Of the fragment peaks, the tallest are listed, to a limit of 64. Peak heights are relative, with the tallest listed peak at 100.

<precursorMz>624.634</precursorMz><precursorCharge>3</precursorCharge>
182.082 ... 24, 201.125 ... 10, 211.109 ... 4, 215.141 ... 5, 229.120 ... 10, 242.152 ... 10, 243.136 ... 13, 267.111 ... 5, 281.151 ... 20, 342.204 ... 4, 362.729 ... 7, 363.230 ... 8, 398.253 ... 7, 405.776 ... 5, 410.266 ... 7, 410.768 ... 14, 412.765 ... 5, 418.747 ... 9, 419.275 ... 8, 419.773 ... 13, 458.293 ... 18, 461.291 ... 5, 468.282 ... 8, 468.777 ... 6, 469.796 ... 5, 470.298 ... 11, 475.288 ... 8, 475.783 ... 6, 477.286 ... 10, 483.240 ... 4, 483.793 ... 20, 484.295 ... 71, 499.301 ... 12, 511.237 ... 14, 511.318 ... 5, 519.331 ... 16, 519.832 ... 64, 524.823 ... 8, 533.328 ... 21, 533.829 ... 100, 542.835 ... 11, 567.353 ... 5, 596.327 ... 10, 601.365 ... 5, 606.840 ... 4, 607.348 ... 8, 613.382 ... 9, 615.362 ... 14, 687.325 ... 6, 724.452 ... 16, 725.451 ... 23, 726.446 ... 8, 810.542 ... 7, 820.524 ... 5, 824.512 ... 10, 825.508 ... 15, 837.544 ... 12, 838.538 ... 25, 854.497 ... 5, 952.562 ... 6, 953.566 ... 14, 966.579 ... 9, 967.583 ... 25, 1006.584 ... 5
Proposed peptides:
* PDASKPEDWDERAKID [possible, 60%]
Neutral mass: 1870.880 Da
Fragment ions:
229.120	y2-H2O
687.325	y11 2+

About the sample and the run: The sample was prepared from Homo sapiens. Sample conditions: strain: Karpas-1106P; material: cells (cell line); health: primary mediastinal large B-cell lymphoma; extract: HLA class-I bound peptides (W6/32 immunopurification). The analysis was done without digesting the sample with a protease. Instrument: Q Exactive; fragmentation: HCD.